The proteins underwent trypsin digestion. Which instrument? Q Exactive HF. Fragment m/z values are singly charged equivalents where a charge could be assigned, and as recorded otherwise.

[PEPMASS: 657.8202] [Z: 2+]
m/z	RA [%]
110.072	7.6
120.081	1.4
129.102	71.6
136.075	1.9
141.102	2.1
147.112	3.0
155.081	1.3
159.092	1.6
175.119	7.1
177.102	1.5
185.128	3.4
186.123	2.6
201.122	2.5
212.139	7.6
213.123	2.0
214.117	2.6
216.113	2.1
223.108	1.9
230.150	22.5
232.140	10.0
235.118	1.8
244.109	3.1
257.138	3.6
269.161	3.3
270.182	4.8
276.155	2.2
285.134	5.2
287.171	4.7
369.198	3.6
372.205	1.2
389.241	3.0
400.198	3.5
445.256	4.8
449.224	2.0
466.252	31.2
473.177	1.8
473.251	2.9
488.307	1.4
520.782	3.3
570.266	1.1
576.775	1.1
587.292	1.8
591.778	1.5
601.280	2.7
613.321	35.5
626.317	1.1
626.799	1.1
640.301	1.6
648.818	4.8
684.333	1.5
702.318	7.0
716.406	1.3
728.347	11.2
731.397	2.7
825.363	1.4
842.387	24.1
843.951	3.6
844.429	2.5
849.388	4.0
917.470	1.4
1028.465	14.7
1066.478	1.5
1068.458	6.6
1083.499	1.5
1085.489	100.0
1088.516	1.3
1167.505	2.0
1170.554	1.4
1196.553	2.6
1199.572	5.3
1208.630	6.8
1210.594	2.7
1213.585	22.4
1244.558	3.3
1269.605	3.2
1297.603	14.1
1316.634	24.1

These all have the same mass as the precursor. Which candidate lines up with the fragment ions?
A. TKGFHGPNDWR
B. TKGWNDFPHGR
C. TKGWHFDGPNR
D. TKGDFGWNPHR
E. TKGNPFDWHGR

Final answer: B, TKGWNDFPHGR.

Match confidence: 0.99
Fragment annotation: 110.072 Imm-H, 120.081 Imm-F, 159.092 Imm-W, 175.119 y1, 186.123 int KG, 212.139 b2-H2O, 213.123 b2-NH3, 216.113 int GW-CO, 230.150 b2, 232.140 y2, 235.118 int PH, 244.109 int GW, 269.161 b3-H2O, 287.171 b3, 369.198 y3, 372.205 int KGW, 445.256 a4, 449.224 y4-NH3, 466.252 y4, 473.177 int GWND, 473.251 b4, 570.266 b5-NH3, 587.292 b5, 613.321 y5, 648.818 prec-H2O++, 702.318 b6, 728.347 y6, 825.363 y7-NH3, 842.387 y7, 849.388 b7, 1028.465 y8, 1066.478 b9-NH3, 1068.458 y9-NH3, 1083.499 b9, 1085.489 y9, 1196.553 y10-NH3, 1213.585 y10